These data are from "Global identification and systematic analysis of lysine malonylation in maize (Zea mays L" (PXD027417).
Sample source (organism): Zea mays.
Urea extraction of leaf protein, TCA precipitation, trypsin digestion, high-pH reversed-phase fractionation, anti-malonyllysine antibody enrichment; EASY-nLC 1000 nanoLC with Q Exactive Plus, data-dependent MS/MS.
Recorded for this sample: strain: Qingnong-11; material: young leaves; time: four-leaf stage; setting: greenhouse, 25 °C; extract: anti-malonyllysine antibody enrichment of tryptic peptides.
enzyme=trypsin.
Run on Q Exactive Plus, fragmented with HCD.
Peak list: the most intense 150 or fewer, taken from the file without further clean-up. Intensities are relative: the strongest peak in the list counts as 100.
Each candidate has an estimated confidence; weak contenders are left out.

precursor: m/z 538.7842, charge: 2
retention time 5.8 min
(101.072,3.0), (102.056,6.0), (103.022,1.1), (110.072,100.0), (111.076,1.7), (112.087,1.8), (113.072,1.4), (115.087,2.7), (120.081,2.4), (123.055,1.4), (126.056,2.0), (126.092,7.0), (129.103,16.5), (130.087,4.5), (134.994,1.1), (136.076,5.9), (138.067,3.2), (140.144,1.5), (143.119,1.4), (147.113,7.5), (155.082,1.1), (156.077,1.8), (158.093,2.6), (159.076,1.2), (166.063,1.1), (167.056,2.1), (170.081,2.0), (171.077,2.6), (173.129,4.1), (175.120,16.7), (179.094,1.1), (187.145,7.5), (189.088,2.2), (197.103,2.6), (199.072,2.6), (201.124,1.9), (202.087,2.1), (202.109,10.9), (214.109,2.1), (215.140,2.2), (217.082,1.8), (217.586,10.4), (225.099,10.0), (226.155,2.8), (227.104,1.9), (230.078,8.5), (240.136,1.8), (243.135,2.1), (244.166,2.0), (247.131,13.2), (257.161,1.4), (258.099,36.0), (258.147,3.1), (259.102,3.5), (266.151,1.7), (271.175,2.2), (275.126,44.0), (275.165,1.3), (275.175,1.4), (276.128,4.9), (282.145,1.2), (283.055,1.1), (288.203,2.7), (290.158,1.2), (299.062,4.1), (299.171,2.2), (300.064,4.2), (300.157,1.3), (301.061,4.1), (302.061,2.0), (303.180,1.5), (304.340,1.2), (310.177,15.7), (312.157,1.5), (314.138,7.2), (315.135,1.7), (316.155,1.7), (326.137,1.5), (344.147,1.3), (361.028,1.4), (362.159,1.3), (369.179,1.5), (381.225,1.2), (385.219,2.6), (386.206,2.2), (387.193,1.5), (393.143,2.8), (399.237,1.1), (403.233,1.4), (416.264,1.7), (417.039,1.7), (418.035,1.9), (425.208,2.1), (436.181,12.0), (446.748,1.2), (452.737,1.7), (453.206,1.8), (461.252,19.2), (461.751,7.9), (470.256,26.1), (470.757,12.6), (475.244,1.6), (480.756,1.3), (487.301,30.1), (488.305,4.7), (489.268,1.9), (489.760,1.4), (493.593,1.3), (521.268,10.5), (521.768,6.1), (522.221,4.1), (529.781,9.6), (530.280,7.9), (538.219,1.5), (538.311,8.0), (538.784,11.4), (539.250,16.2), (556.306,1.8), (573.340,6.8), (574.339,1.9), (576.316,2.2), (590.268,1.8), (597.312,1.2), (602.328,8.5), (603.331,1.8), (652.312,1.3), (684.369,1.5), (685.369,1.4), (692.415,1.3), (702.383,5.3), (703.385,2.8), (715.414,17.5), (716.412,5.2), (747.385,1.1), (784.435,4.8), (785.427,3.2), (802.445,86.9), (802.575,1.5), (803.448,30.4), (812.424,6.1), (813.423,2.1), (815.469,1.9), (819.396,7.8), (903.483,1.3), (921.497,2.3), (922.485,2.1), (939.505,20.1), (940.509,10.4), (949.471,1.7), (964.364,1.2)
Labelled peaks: y1 +R (175.120), y2 +L (288.203), y3 +Q (416.264), y4 +A (487.301), y5 +D (602.328), y6 +I (715.414), y7 +S (802.445), y8 +H (939.505), y8^2 (470.256), b2 +HH (275.126), b3 +S (362.159), b4 +I (475.244), b5 +D (590.268), y1-NH3 (158.093), y2-NH3 (271.175), y3-NH3 (399.237), y7-H2O (784.435), y8-H2O (921.497), y8-NH3 (922.485), y8-H2O^2 (461.252), b3-H2O (344.147), a2 (247.131), prec-H2O^2 (529.781), prec^2 (538.784), SI-CO internal (173.129), HS-CO internal (197.103), SI internal (201.124), HS internal (225.099), IDA internal (300.157), DAQ internal (315.135), SID internal (316.155), SIDA internal (387.193), HSID internal (453.206), imm Q (101.072), imm H (110.072), imm R-NH3 (112.087), imm H iso1 (111.076), b2 iso1 (276.128), y8-H2O^2 iso1 (461.751), y8^2 iso1 (470.757), y4 iso1 (488.305), prec-H2O^2 iso1 (530.280), y5 iso1 (603.331), y6 iso1 (716.412), y7-H2O iso1 (785.427), y7 iso1 (803.448), y8 iso1 (940.509)
Leading candidate: HHSIDAQLR - almost certain, 99%
Modifications: none
Molecular formula: C45H73N17O14
Cleavages seen: 8 of 8
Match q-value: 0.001
Residues the ladder does not order: none